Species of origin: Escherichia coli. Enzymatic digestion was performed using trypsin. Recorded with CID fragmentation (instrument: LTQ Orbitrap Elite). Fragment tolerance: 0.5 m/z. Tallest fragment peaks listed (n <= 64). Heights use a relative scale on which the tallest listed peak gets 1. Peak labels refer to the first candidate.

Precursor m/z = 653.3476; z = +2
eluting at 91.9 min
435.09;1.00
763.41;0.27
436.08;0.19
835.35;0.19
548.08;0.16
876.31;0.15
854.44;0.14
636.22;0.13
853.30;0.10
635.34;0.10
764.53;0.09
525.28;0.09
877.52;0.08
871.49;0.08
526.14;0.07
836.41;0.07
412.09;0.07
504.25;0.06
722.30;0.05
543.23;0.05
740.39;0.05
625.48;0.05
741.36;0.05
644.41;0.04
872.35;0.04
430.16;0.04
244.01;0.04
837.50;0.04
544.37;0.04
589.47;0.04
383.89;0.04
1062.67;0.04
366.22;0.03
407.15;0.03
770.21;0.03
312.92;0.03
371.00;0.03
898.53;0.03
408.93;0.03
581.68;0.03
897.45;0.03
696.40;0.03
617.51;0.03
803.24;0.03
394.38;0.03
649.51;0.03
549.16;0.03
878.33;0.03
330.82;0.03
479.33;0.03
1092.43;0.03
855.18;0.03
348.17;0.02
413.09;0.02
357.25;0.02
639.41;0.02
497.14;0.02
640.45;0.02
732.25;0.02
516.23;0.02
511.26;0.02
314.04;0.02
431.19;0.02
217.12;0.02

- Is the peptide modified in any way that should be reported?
  None.

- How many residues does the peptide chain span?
  11 residues long.

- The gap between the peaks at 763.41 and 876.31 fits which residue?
  The difference is 112.90, which corresponds to leucine or isoleucine (L/I), residue mass 113.08.

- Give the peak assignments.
  y3 +PYR 435.09 | y4 +I 548.08 | y6 +NT 763.41 | y7 +L 876.31 | b2 +EN 244.01 | b4 +SV 430.16 | b5 +L 543.23 | b8 +NTI 871.49 | b3-H2O 312.92 | b4-H2O 412.09 | b5-H2O 525.28 | b7-H2O 740.39 | b8-H2O 853.30 | b8-NH3 854.44 | y3 M+1 436.08 | y4 M+1 549.16 | y6 M+1 764.53 | b8 M+1 872.35

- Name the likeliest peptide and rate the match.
  1. ENSVLNTIPYR 99%

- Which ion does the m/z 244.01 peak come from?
  What appears at m/z 244.01 is b2, namely the first 2 residues (EN), charge 1+.